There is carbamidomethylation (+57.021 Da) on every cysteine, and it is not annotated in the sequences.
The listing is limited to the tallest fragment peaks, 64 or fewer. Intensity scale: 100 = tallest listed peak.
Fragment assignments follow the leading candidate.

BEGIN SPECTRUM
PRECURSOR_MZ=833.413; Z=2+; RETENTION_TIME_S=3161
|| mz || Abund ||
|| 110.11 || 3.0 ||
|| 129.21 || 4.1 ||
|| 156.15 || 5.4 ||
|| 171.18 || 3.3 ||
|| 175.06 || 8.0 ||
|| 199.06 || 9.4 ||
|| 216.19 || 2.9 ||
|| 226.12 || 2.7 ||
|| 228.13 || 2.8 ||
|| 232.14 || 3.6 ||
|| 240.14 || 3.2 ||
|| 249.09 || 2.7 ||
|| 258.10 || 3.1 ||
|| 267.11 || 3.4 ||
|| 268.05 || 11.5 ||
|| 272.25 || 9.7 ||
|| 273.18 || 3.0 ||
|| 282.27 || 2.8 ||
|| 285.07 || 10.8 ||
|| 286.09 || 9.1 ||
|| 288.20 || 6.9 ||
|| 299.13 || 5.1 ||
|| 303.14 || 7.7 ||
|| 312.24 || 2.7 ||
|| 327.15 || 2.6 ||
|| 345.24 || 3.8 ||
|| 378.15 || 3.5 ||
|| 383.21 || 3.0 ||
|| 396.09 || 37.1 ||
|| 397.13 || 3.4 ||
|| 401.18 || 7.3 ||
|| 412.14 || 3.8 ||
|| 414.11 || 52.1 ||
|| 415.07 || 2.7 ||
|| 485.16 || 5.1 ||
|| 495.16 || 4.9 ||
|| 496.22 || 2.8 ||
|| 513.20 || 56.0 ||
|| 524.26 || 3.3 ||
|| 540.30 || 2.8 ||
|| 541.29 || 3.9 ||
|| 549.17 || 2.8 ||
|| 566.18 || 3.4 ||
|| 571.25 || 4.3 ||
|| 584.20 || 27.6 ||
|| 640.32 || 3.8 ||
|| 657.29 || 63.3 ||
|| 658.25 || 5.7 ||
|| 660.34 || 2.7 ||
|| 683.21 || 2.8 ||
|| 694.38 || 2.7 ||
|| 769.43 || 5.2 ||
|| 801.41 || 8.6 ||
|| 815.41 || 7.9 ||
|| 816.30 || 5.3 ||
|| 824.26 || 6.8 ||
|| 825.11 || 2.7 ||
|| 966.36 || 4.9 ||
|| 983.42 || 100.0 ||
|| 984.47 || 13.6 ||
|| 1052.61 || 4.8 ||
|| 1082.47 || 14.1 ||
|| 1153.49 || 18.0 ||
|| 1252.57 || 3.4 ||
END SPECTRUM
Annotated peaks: 175.06 (y1), 199.06 (b2), 232.14 (y2), 258.10 (a3), 268.05 (b3-H2O), 286.09 (b3), 327.15 (y3-H2O), 345.24 (y3), 396.09 (b4-H2O), 414.11 (b4), 415.07 (b4 13C), 485.16 (a5), 495.16 (b5-H2O), 513.20 (b5), 566.18 (b6-H2O), 584.20 (b6), 640.32 (y6-NH3), 657.29 (y6), 658.25 (y6 13C), 683.21 (b7), 966.36 (y9-NH3), 983.42 (y9), 984.47 (y9 13C), 1082.47 (y10), 1153.49 (y11), 1252.57 (y12)
Sequence: (+26)-DGSQVAVPNDPTNLGR (0.85)
Mods: an acetaldehyde adduct on the N-terminus; Calculated monoisotopic mass: 1664.8118 Da; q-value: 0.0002; Observed mass: 1664.811 Da; Order not fixed by the main ion series: D1-G2, P8-D10, P11-N13

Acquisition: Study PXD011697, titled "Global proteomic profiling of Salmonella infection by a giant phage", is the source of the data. The biological source of the sample is Salmonella phage SPN3US. The protease here was trypsin. Data acquired on Orbitrap Fusion Lumos. Fragment tolerance: 0.5 m/z.